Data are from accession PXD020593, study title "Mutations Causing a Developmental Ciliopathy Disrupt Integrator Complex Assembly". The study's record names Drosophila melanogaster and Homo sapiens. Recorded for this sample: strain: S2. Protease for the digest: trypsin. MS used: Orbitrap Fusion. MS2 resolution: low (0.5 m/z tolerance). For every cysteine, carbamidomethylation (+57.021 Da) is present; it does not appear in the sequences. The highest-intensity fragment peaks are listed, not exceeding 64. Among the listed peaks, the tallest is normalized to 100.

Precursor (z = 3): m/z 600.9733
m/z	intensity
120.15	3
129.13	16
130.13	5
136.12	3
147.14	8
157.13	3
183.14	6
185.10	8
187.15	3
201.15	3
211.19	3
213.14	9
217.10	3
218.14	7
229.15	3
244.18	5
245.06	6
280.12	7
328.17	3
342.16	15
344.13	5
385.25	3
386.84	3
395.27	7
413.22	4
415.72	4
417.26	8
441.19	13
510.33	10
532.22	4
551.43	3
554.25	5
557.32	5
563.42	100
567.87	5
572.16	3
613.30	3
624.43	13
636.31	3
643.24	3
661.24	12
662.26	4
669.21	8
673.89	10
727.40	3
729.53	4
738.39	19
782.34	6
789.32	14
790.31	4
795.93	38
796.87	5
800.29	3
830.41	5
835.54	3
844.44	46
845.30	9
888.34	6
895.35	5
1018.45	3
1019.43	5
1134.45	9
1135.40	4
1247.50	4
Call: IPDEVIDMVKEDAQAK
Estimated probability: 0.99
Mods: none; Molecular formula: C77H129N19O28S; Mass error: +0.3 ppm; Intensity explained: 70%; Bonds covered: 14 of 15; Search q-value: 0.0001; Observed mass: 1799.898 Da
Peaks accounted for: y_1 147.14 | y_2 218.14 | y_4 417.26 | y_5 532.22 | y_6 661.24 | y_7 789.32 | y_7^2 395.27 | y_8 888.34 | y_9 1019.43 | y_9^2 510.33 | y_10 1134.45 | y_10^2 567.87 | y_11 1247.50 | y_11^2 624.43 | y_12^2 673.89 | y_13^2 738.39 | y_14^2 795.93 | y_15^2 844.44 | y_15^3 563.42 | b_2 211.19 | b_5 554.25 | b_7 782.34 | y_1-H2O 129.13 | y_2-NH3 201.15 | y_3-H2O 328.17 | y_6-H2O 643.24 | b_8-H2O 895.35 | a_2 183.14 | y_6 iso1 662.26 | y_7 iso1 790.31 | y_10 iso1 1135.40